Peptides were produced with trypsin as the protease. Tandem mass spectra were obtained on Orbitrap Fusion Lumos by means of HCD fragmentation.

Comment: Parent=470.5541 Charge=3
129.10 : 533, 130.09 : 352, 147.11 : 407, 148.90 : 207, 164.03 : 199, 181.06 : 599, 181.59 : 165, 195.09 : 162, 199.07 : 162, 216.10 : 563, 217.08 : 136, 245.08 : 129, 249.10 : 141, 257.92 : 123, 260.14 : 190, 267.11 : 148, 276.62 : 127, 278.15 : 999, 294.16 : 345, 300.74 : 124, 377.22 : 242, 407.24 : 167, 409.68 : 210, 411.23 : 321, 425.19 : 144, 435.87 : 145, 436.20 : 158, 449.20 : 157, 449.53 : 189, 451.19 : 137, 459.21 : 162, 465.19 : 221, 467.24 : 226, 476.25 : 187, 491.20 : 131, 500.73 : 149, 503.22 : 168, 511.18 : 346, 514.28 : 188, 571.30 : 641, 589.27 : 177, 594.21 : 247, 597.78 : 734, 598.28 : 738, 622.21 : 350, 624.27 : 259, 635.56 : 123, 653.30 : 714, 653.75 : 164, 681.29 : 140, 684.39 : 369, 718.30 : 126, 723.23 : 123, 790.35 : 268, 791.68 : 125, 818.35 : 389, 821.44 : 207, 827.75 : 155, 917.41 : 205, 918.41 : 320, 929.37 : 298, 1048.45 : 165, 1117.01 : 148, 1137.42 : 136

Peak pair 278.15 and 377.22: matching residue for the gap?
It works out to 99.07, which fits valine (V) (residue mass 99.07).

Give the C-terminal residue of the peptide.
Lysine (K).

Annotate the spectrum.
147.11 [y1] | 278.15 [y2] | 377.22 [y3] | 514.28 [y4] | 571.30 [y5] | 684.39 [y6] | 821.44 [y7] | 411.23 [y7²⁺] | 597.78 [y10²⁺] | 216.10 [b2] | 129.10 [y1-H2O] | 130.09 [y1-NH3] | 260.14 [y2-H2O] | 589.27 [y10-NH3²⁺] | 653.30 [y11-NH3²⁺] | 199.07 [b2-NH3] | 294.16 [int GHV] | 407.24 [int IGHV] | 425.19 [int GHVM] | 511.18 [int DEEH] | 598.28 [y10²⁺+i]

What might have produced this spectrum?
SQDEEHIGHVMK [confident]

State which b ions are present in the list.
b2.

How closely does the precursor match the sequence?
Theoretical m/z 470.5541; mass error 0.0 ppm.